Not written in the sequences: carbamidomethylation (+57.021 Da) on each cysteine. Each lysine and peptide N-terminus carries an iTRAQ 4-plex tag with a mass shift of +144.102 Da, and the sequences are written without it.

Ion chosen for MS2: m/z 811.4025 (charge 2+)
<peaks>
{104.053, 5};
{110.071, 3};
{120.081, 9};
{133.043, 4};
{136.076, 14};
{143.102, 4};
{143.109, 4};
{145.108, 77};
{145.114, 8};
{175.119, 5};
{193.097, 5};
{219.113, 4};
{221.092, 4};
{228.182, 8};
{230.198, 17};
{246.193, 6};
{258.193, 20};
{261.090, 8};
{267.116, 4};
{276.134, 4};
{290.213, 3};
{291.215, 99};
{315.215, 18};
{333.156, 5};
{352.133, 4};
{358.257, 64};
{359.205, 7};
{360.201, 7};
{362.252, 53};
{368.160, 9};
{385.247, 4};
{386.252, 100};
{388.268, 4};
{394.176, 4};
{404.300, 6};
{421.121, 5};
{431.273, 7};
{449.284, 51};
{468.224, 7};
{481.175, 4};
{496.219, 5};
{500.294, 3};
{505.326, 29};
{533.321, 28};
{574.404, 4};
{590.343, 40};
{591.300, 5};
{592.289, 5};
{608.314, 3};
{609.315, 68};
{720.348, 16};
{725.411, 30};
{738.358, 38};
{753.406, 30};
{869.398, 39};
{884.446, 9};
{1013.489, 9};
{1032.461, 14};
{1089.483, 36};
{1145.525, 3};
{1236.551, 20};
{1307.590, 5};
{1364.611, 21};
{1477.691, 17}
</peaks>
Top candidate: IGAFGYMECSAK (0.99)
Modifications: only the fixed ones; Mass error: +1.3 ppm; Matched intensity: 90%; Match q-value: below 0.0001; Source protein: Transforming protein RhoA (Rhoa, Q9QUI0); Protein's organism: Mus musculus; Observed mass: 1620.790 Da
Explained peaks:
* 291.215 = y1
* 362.252 = y2
* 449.284 = y3
* 609.315 = y4
* 738.358 = y5
* 869.398 = y6
* 1032.461 = y7
* 1089.483 = y8
* 1236.551 = y9
* 1307.590 = y10
* 1364.611 = y11
* 258.193 = b1
* 315.215 = b2
* 386.252 = b3
* 533.321 = b4
* 590.343 = b5
* 753.406 = b6
* 884.446 = b7
* 1013.489 = b8
* 431.273 = y3-H2O
* 591.300 = y4-H2O
* 592.289 = y4-NH3
* 720.348 = y5-H2O
* 230.198 = a1
* 358.257 = a3
* 505.326 = a4
* 725.411 = a6
* 193.097 = int. GY-CO
* 219.113 = int. AF
* 221.092 = int. GY
* 261.090 = int. ME
* 276.134 = int. GAF
* 333.156 = int. GAFG
* 352.133 = int. GYM
* 368.160 = int. FGY
* 421.121 = int. MEC
* 481.175 = int. GYME
* 104.053 = immonium M
* 120.081 = immonium F
* 133.043 = immonium C(cam)
* 136.076 = immonium Y
* 145.108 = tag ion

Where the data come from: The sample under study is from Mus musculus. Recorded for this sample: material: sperm; itraq mix: Cmtm4 knockout and wild type. Protease for the digest: trypsin. The measurements were made on Q Exactive.